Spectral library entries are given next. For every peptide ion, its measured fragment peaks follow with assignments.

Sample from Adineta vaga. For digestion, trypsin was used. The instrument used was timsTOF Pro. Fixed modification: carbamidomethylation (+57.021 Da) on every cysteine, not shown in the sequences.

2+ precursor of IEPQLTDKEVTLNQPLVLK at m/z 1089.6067
* m/z: 260.203 Int.: 4
* m/z: 358.162 Int.: 5
* m/z: 457.232 Int.: 8
* m/z: 514.246 Int.: 4
* m/z: 555.278 Int.: 10 [internal PQLTD]
* m/z: 569.402 Int.: 35 [y5]
* m/z: 570.413 Int.: 15
* m/z: 581.327 Int.: 11 [b5]
* m/z: 682.376 Int.: 13 [b6]
* m/z: 697.463 Int.: 13 [y6]
* m/z: 702.372 Int.: 4
* m/z: 770.372 Int.: 5
* m/z: 774.882 Int.: 4
* m/z: 794.366 Int.: 4
* m/z: 797.395 Int.: 5 [b7]
* m/z: 798.410 Int.: 5
* m/z: 811.504 Int.: 19 [y7]
* m/z: 812.382 Int.: 10
* m/z: 813.398 Int.: 4
* m/z: 841.406 Int.: 6
* m/z: 854.399 Int.: 4
* m/z: 924.582 Int.: 8 [y8]
* m/z: 925.466 Int.: 6
* m/z: 960.029 Int.: 10 [b17^2+]
* m/z: 960.527 Int.: 13 [b17^2+ M+1]
* m/z: 968.542 Int.: 100
* m/z: 970.073 Int.: 4
* m/z: 970.560 Int.: 4
* m/z: 1025.636 Int.: 18 [y9]
* m/z: 1027.638 Int.: 9
* m/z: 1033.564 Int.: 9
* m/z: 1034.046 Int.: 4
* m/z: 1054.493 Int.: 5
* m/z: 1080.598 Int.: 8
* m/z: 1083.032 Int.: 5
* m/z: 1091.525 Int.: 20
* m/z: 1091.609 Int.: 16
* m/z: 1125.718 Int.: 5
* m/z: 1153.578 Int.: 11
* m/z: 1254.752 Int.: 7
Chance of being right: 0.90

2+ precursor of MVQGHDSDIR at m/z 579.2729
* m/z: 244.095 Int.: 26
* m/z: 284.172 Int.: 22
* m/z: 288.202 Int.: 52 [y2]
* m/z: 303.214 Int.: 22
* m/z: 381.226 Int.: 56
* m/z: 388.290 Int.: 21
* m/z: 432.257 Int.: 20
* m/z: 455.707 Int.: 33 [y8-17^2+]
* m/z: 456.209 Int.: 46
* m/z: 464.220 Int.: 23 [y8^2+]
* m/z: 490.259 Int.: 28 [y4]
* m/z: 512.178 Int.: 20
* m/z: 513.752 Int.: 17 [y9^2+]
* m/z: 528.221 Int.: 26
* m/z: 530.758 Int.: 19
* m/z: 544.288 Int.: 24
* m/z: 545.343 Int.: 26
* m/z: 562.274 Int.: 17
* m/z: 562.777 Int.: 23
* m/z: 571.285 Int.: 79
* m/z: 571.779 Int.: 100
* m/z: 605.289 Int.: 43 [y5]
* m/z: 640.381 Int.: 22
* m/z: 731.408 Int.: 41
* m/z: 742.350 Int.: 46 [y6]
* m/z: 744.404 Int.: 26
* m/z: 768.408 Int.: 18
* m/z: 768.440 Int.: 20
* m/z: 771.308 Int.: 51
* m/z: 788.425 Int.: 83
* m/z: 799.371 Int.: 95 [y7]
* m/z: 856.396 Int.: 20
* m/z: 871.346 Int.: 33
* m/z: 884.386 Int.: 26
* m/z: 897.440 Int.: 23
* m/z: 903.442 Int.: 23
* m/z: 910.401 Int.: 39 [y8-17]
* m/z: 915.506 Int.: 26
* m/z: 927.427 Int.: 72 [y8]
* m/z: 930.472 Int.: 25
Chance of being right: 0.99

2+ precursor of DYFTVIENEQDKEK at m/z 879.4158
* m/z: 251.102 Int.: 28 [a2]
* m/z: 279.100 Int.: 42 [b2]
* m/z: 404.254 Int.: 7 [y3]
* m/z: 426.166 Int.: 46 [b3]
* m/z: 481.208 Int.: 9
* m/z: 484.199 Int.: 8
* m/z: 491.196 Int.: 8
* m/z: 509.205 Int.: 88 [b4-18]
* m/z: 519.281 Int.: 18 [y4]
* m/z: 527.217 Int.: 89 [b4]
* m/z: 567.284 Int.: 8
* m/z: 580.277 Int.: 13
* m/z: 598.285 Int.: 8 [a5]
* m/z: 608.274 Int.: 100 [b5-18]
* m/z: 626.284 Int.: 43 [b5]
* m/z: 630.277 Int.: 9
* m/z: 647.343 Int.: 19 [y5]
* m/z: 666.838 Int.: 36 [y11^2+]
* m/z: 721.359 Int.: 18 [b6-18]
* m/z: 732.365 Int.: 11
* m/z: 739.366 Int.: 27 [b6]
* m/z: 740.372 Int.: 45 [y12^2+]
* m/z: 740.875 Int.: 58 [y12^2+ M+1]
* m/z: 744.318 Int.: 9
* m/z: 776.375 Int.: 16 [y6]
* m/z: 822.404 Int.: 12
* m/z: 868.422 Int.: 11 [b7]
* m/z: 870.420 Int.: 11 [precursor-18^2+]
* m/z: 870.902 Int.: 14 [precursor-17^2+]
* m/z: 890.418 Int.: 31 [y7]
* m/z: 891.424 Int.: 34 [y7 M+1]
* m/z: 986.443 Int.: 9
* m/z: 1001.456 Int.: 13 [y8-18]
* m/z: 1002.451 Int.: 18 [y8-17]
* m/z: 1019.463 Int.: 80 [y8]
* m/z: 1115.533 Int.: 10 [y9-17]
* m/z: 1132.548 Int.: 84 [y9]
* m/z: 1231.614 Int.: 29 [y10]
* m/z: 1332.662 Int.: 21 [y11]
* m/z: 1481.740 Int.: 10
Chance of being right: 0.99

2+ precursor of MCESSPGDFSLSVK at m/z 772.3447
* m/z: 270.107 Int.: 4 [internal PGD]
* m/z: 290.078 Int.: 10 [internal CE]
* m/z: 292.078 Int.: 32 [b2]
* m/z: 330.112 Int.: 10
* m/z: 333.216 Int.: 15 [y3]
* m/z: 359.103 Int.: 6 [internal CES-18]
* m/z: 377.115 Int.: 11 [internal CES]
* m/z: 401.133 Int.: 5
* m/z: 421.123 Int.: 32 [b3]
* m/z: 446.133 Int.: 7
* m/z: 463.132 Int.: 7
* m/z: 464.142 Int.: 5 [internal CESS]
* m/z: 475.254 Int.: 6 [y9^2+]
* m/z: 490.147 Int.: 8 [b4-18]
* m/z: 508.156 Int.: 15 [b4]
* m/z: 533.330 Int.: 10 [y5]
* m/z: 549.181 Int.: 5
* m/z: 550.172 Int.: 6
* m/z: 559.169 Int.: 13
* m/z: 577.177 Int.: 24 [b5-18]
* m/z: 579.172 Int.: 4
* m/z: 595.186 Int.: 16 [b5]
* m/z: 680.399 Int.: 18 [y6]
* m/z: 686.322 Int.: 7
* m/z: 689.317 Int.: 4
* m/z: 697.818 Int.: 9 [y13-18^2+]
* m/z: 706.824 Int.: 15 [y13^2+]
* m/z: 707.324 Int.: 22 [y13^2+ M+1]
* m/z: 754.329 Int.: 5
* m/z: 763.835 Int.: 5 [precursor-17^2+]
* m/z: 786.389 Int.: 7
* m/z: 795.423 Int.: 6 [y7]
* m/z: 803.388 Int.: 5
* m/z: 852.448 Int.: 16 [y8]
* m/z: 931.489 Int.: 5 [y9-18]
* m/z: 949.498 Int.: 100 [y9]
* m/z: 1036.531 Int.: 36 [y10]
* m/z: 1123.564 Int.: 33 [y11]
* m/z: 1234.603 Int.: 6 [y12-18]
* m/z: 1252.605 Int.: 28 [y12]
Chance of being right: 0.99

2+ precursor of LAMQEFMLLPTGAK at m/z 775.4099
* m/z: 234.148 Int.: 6
* m/z: 260.105 Int.: 9 [internal MQ]
* m/z: 405.180 Int.: 7 [internal QEF]
* m/z: 440.249 Int.: 6
* m/z: 441.274 Int.: 6
* m/z: 444.229 Int.: 16 [b4]
* m/z: 460.188 Int.: 13 [internal AMQE]
* m/z: 462.238 Int.: 6
* m/z: 473.273 Int.: 100 [y5]
* m/z: 474.270 Int.: 40
* m/z: 529.793 Int.: 6
* m/z: 557.254 Int.: 6
* m/z: 573.271 Int.: 26 [b5]
* m/z: 586.360 Int.: 52 [y6]
* m/z: 608.824 Int.: 16 [y11-18^2+]
* m/z: 617.832 Int.: 18 [y11^2+]
* m/z: 661.396 Int.: 6
* m/z: 675.341 Int.: 6
* m/z: 683.352 Int.: 28 [y12^2+]
* m/z: 699.441 Int.: 58 [y7]
* m/z: 701.861 Int.: 6
* m/z: 720.340 Int.: 30 [b6]
* m/z: 723.354 Int.: 6
* m/z: 765.034 Int.: 6
* m/z: 766.401 Int.: 8 [precursor-18^2+]
* m/z: 766.908 Int.: 10 [precursor-18^2+ M+1]
* m/z: 780.341 Int.: 12
* m/z: 827.410 Int.: 6
* m/z: 830.482 Int.: 54 [y8]
* m/z: 851.379 Int.: 25 [b7]
* m/z: 955.929 Int.: 11
* m/z: 964.468 Int.: 18 [b8]
* m/z: 966.458 Int.: 9
* m/z: 977.552 Int.: 71 [y9]
* m/z: 984.609 Int.: 32
* m/z: 1077.553 Int.: 6 [b9]
* m/z: 1106.594 Int.: 54 [y10]
* m/z: 1227.691 Int.: 6
* m/z: 1234.647 Int.: 22 [y11]
* m/z: 1365.695 Int.: 7 [y12]
Chance of being right: 0.99

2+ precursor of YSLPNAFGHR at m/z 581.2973
* m/z: 231.112 Int.: 3
* m/z: 249.144 Int.: 2
* m/z: 251.103 Int.: 5 [b2]
* m/z: 255.147 Int.: 2
* m/z: 283.139 Int.: 2 [internal PNA]
* m/z: 331.179 Int.: 2
* m/z: 346.178 Int.: 4 [b3-18]
* m/z: 347.176 Int.: 2
* m/z: 369.201 Int.: 7 [y3]
* m/z: 391.190 Int.: 3 [y7-17^2+]
* m/z: 399.705 Int.: 18 [y7^2+]
* m/z: 456.245 Int.: 5 [y8^2+]
* m/z: 456.294 Int.: 2
* m/z: 457.297 Int.: 2
* m/z: 499.243 Int.: 3 [y4-17]
* m/z: 516.268 Int.: 13 [y4]
* m/z: 569.295 Int.: 2
* m/z: 569.345 Int.: 2
* m/z: 572.787 Int.: 2
* m/z: 572.812 Int.: 4
* m/z: 574.325 Int.: 2
* m/z: 587.307 Int.: 16 [y5]
* m/z: 607.287 Int.: 2
* m/z: 646.372 Int.: 2
* m/z: 684.326 Int.: 5 [y6-17]
* m/z: 701.350 Int.: 28 [y6]
* m/z: 702.431 Int.: 5
* m/z: 711.331 Int.: 2
* m/z: 712.318 Int.: 4
* m/z: 738.369 Int.: 2
* m/z: 780.391 Int.: 2
* m/z: 781.378 Int.: 12 [y7-17]
* m/z: 798.401 Int.: 100 [y7]
* m/z: 803.475 Int.: 8
* m/z: 906.489 Int.: 3
* m/z: 910.518 Int.: 2
* m/z: 911.485 Int.: 8 [y8]
* m/z: 914.505 Int.: 3
* m/z: 931.534 Int.: 4
* m/z: 998.517 Int.: 14 [y9]
Chance of being right: 0.99